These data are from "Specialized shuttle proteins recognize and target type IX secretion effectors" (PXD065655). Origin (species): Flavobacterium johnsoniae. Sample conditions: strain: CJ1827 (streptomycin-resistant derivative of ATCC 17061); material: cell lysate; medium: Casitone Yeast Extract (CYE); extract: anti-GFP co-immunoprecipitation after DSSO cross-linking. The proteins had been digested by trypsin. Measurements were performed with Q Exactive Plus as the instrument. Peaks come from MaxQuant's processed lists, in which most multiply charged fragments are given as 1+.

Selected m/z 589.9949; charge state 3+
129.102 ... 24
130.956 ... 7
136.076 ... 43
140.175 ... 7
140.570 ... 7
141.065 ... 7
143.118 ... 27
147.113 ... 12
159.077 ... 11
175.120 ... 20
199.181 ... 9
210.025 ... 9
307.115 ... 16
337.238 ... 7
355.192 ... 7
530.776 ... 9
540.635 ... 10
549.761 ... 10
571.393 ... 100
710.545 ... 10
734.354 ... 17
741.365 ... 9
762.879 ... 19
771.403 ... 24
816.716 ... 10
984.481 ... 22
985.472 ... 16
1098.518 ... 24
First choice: ILDRGEAGD[Carbamidomethyl]NVGLLLR [very weak] / ILD[Carbamidomethyl]RGEAGDNVGLLLR [very weak] / ILDRGE[Carbamidomethyl]AGDNVGLLLR [very weak]
The fragments leave the site open.
Measured neutral mass: 1766.963 Da
Peak identities for the leading candidate: 175.120 (y1) | 199.181 (a2) | 549.761 (b10(2+)) | 571.393 (y5) | 762.879 (y14-NH3(2+)) | 771.403 (y14(2+)) | 984.481 (b9) | 1098.518 (b10)